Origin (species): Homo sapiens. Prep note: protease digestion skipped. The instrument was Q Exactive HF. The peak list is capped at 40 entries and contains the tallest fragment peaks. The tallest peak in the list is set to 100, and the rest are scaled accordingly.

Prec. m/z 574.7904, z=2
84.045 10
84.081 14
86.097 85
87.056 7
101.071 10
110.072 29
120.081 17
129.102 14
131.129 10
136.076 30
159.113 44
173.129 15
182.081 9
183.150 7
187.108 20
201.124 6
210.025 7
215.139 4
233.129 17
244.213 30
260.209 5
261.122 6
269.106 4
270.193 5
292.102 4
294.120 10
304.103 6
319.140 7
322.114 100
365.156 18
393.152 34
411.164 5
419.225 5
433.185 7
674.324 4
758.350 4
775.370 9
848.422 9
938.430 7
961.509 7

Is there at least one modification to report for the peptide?
No, none to report.

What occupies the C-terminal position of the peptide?
Y (tyrosine).

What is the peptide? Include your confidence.
IPYTLQNHY, probability 99%

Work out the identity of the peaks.
84.045 = immonium Q-NH3; 86.097 = immonium L/I; 87.056 = immonium N; 101.071 = immonium Q; 110.072 = immonium H; 136.076 = immonium Y; 182.081 = y1; 183.150 = a2; 319.140 = y2; 433.185 = y3; 674.324 = y5; 758.350 = y6-NH3; 775.370 = y6; 938.430 = y7

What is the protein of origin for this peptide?
Poly(A)-specific ribonuclease PARN (PARN, O95453), residues 544 to 552.

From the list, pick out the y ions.
y1, y2, y3, y5, y6 and y7.

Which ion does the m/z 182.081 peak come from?
Identity of m/z 182.081: y1 - the last residue (Y), charge 1+.

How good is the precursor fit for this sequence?
Theoretical m/z = 574.7904, thus error = 0.0 ppm.